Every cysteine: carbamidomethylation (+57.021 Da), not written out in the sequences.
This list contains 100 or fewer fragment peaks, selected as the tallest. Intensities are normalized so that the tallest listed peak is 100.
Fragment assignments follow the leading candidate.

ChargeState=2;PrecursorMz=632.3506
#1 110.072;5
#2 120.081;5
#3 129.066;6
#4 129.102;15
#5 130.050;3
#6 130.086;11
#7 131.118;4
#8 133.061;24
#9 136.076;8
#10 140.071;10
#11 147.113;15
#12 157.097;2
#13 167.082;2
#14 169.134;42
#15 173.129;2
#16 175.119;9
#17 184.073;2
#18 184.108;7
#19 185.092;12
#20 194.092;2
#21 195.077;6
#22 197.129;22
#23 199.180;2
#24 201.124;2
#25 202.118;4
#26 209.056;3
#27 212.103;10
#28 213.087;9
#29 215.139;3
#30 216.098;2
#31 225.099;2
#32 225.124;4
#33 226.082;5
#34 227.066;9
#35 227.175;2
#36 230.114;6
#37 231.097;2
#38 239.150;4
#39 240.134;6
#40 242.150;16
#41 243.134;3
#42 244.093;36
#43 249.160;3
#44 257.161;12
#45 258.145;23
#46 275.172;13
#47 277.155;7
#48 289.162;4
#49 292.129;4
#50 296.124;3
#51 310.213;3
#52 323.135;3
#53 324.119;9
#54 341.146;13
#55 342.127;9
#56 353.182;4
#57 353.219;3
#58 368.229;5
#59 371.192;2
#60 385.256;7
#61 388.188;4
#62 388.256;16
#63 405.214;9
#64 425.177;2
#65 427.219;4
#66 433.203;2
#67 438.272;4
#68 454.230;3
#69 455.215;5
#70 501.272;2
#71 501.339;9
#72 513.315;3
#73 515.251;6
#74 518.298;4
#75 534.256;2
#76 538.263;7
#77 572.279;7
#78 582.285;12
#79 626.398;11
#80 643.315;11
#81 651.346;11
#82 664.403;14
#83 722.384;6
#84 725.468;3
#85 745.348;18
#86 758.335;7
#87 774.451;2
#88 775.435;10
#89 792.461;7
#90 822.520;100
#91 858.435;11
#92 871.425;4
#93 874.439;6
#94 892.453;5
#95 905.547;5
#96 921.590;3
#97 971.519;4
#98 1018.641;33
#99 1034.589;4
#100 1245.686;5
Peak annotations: 147.11 (y1) | 275.17 (y2) | 388.26 (y3) | 501.34 (y4) | 664.40 (y5) | 792.46 (y6) | 905.55 (y7) | 1034.59 (y8) | 230.11 (b2) | 129.10 (y1-H2O) | 130.09 (y1-NH3) | 257.16 (y2-H2O) | 258.15 (y2-NH3) | 775.44 (y6-NH3) | 212.10 (b2-H2O) | 213.09 (b2-NH3) | 341.15 (b3-H2O) | 342.13 (b3-NH3) | 454.23 (b4-H2O) | 455.22 (b4-NH3) | 582.29 (b5-H2O) | 745.35 (b6-H2O) | 858.44 (b7-H2O) | 971.52 (b8-H2O) | 202.12 (a2) | 353.18 (int. ELQ-H2O) | 371.19 (int. ELQ) | 405.21 (int. LQY) | 518.30 (int. LQYL) | 534.26 (int. ELQY) | 136.08 (Imm-Y)
Call: QTELQYLLQK
Confidence: 99%
PTMs: none; Monoisotopic mass: 1262.6871 Da; Precursor mass error: -0.3 ppm; Intensity explained: 34%; Bond coverage: 8 of 9; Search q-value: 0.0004; Observed mass: 1262.687 Da

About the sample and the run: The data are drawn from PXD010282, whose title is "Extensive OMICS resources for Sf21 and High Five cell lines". The study covers Spodoptera frugiperda and Trichoplusia ni. Proteins were digested with trypsin. The peak lists were processed by MaxQuant, which moves fragments of known charge to their 1+ m/z.